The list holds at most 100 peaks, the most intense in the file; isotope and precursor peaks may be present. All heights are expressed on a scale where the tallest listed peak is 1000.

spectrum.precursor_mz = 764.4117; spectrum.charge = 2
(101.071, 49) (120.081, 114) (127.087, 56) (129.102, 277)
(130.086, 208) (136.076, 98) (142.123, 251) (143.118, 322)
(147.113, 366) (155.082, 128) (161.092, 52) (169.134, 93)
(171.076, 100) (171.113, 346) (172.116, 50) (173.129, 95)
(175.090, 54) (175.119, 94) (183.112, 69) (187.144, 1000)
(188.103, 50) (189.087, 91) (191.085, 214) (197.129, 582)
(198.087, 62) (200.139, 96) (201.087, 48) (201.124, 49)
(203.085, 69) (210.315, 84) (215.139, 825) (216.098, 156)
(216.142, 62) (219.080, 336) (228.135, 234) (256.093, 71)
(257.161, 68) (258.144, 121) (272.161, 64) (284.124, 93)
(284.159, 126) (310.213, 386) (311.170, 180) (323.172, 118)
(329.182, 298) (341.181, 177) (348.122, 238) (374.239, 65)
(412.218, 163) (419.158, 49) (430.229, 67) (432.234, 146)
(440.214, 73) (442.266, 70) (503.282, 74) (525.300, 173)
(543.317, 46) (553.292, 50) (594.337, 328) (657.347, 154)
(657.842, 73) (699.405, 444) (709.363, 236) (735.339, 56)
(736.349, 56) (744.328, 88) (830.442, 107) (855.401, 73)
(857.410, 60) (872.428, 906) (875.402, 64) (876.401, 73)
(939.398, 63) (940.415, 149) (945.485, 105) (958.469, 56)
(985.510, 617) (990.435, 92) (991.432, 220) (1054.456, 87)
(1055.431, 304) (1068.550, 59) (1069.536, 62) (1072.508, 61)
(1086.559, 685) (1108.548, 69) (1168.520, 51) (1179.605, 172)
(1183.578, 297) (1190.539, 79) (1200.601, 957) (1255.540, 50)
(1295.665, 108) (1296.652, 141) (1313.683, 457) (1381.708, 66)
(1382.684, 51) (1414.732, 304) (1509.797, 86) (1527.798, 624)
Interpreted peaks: 147.113 -> y1 +K; 594.337 -> y4 +RYQ; 709.363 -> y5 +D; 872.428 -> y6 +Y; 985.510 -> y7 +L; 1086.559 -> y8 +T; 1200.601 -> y9 +N; 1313.683 -> y10 +L; 657.347 -> y10^2+; 1414.732 -> y11 +T; 215.139 -> b2 +IT; 442.266 -> b4 +LN; 543.317 -> b5 +T; 1381.708 -> b11; 129.102 -> y1-H2O; 130.086 -> y1-NH3; 257.161 -> y2-H2O; 258.144 -> y2-NH3; 855.401 -> y6-NH3; 1068.550 -> y8-H2O; 1069.536 -> y8-NH3; 1183.578 -> y9-NH3; 1295.665 -> y10-H2O; 1296.652 -> y10-NH3; 197.129 -> b2-H2O; 310.213 -> b3-H2O; 525.300 -> b5-H2O; 187.144 -> a2; 188.103 -> internal NT-CO; 198.087 -> internal NT-H2O; 200.139 -> internal LN-CO; 216.098 -> internal NT; 228.135 -> internal LN; 311.170 -> internal TLN-H2O; 329.182 -> internal TLN; 430.229 -> internal TLNT; 101.071 -> imm(Q); 136.076 -> imm(Y); 216.142 -> b2 M+1
Proposed peptide: ITLNTLYDRYQK [0.99]
Mods: none
Elemental formula: C69H110N18O21
Calculated mass: 1526.8093 Da
Share of listed intensity explained: 59%
Source protein: Aryl-phospho-beta-D-glucosidase BglH (bglH, P40740)
Position in protein: 351-362
Protein's organism: Bacillus subtilis
Neutral mass: 1526.809 Da
Order not fixed by the main ion series: R9-Q11

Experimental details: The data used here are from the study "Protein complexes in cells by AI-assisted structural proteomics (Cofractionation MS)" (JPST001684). This one is from Bacillus subtilis subsp. subtilis str. 168. Sample details: strain: 168. Digested with trypsin. The spectra were recorded on Q Exactive.